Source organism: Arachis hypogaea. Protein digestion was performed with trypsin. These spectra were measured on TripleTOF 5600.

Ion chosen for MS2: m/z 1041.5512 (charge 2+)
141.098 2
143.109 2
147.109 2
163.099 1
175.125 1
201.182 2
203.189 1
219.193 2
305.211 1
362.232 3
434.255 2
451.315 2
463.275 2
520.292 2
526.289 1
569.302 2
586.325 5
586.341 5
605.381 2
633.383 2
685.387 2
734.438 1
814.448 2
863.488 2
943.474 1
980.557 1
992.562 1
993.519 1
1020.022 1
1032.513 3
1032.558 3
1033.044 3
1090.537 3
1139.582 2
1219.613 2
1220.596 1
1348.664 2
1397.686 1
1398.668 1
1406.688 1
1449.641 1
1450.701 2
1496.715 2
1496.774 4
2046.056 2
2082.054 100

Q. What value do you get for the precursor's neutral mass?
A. The expression (m/z − 1.00728) × 2 evaluates to 2081.088 Da.

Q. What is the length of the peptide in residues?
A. Number of residues: 16.

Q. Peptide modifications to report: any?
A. Yes. Modification entry: an iTRAQ 8-plex tag on the N-terminus.

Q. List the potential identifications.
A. [+304.2054]-GTGLTEEFEEVPVQSR
ID confidence: 99%

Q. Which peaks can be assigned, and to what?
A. cleaved tag = 305.211 | b(1) = 362.232 | b(2) = 463.275 | b(3) = 520.292 | y(5)-17 = 569.302 | y(5) = 586.325 | b(4) = 633.383 | y(6) = 685.387 | b(5) = 734.438 | y(7) = 814.448 | b(6) = 863.488 | y(8) = 943.474 | precursor-18^2 = 1032.513 | y(9) = 1090.537 | b(8) = 1139.582 | y(10) = 1219.613 | y(11) = 1348.664 | b(10) = 1397.686 | b(11) = 1496.715 | precursor = 2082.054

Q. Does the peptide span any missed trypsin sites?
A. No missed sites.

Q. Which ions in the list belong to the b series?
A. b1, b2, b3, b4, b5, b6, b8, b10 and b11.